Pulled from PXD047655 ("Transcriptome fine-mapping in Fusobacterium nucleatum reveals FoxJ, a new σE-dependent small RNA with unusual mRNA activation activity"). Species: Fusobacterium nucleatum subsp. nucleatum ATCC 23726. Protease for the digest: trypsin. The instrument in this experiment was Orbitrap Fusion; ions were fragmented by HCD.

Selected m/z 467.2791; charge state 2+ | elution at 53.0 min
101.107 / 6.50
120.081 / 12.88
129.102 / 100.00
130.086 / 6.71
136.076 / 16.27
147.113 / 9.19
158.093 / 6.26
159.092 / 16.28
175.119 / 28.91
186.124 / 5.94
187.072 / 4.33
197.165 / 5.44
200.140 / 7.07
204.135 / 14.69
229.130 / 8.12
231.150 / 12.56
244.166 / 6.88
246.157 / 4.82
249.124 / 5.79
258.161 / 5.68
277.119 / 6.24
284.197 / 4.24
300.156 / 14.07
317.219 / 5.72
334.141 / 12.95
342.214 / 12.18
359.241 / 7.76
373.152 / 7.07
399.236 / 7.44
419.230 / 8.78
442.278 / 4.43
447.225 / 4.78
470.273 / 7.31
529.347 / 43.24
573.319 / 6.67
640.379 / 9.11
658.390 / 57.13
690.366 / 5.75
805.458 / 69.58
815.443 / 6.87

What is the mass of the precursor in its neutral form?
932.544 Da, obtained as 2 × (m/z − 1.00728).

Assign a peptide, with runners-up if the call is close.
KFEGILAR
Reliability: 99%

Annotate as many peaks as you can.
101.107 -> a1; 120.081 -> imm. F; 158.093 -> y1-NH3; 175.119 -> y1; 187.072 -> internal-EG; 229.130 -> y2-NH3; 246.157 -> y2; 249.124 -> internal-FE-CO; 258.161 -> b2-H2O; 277.119 -> internal-FE; 284.197 -> internal-GIL; 300.156 -> internal-EGI; 334.141 -> internal-FEG; 342.214 -> y3-NH3; 359.241 -> y3; 447.225 -> internal-FEGI; 529.347 -> y5; 640.379 -> y6-H2O; 658.390 -> y6; 805.458 -> y7

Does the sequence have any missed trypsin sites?
1: after K1.